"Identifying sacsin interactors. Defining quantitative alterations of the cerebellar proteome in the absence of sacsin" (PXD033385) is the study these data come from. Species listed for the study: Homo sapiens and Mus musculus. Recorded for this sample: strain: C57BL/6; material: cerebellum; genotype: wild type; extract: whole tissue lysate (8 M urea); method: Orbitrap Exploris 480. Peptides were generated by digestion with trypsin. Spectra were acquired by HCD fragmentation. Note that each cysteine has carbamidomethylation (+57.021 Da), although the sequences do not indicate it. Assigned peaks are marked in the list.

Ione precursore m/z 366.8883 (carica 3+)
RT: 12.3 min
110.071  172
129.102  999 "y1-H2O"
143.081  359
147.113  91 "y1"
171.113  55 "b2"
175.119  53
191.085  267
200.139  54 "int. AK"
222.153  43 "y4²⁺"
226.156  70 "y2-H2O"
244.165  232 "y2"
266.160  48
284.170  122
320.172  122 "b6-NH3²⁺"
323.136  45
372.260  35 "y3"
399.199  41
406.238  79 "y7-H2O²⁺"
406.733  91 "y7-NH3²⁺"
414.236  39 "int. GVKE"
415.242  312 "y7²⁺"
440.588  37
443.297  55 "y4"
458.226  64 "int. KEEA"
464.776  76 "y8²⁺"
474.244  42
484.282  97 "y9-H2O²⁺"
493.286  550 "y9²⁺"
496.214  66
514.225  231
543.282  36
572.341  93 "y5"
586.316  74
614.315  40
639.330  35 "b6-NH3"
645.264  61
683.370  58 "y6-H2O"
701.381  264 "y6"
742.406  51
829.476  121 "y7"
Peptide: LGVKEEAKPK
How sure: 0.99
Molecular formula: C49H87N13O15; Intensity explained: 68%; Protein: Neurofilament heavy polypeptide (Nefh, P19246); Protein positions: 973-982; Order taken from the database: none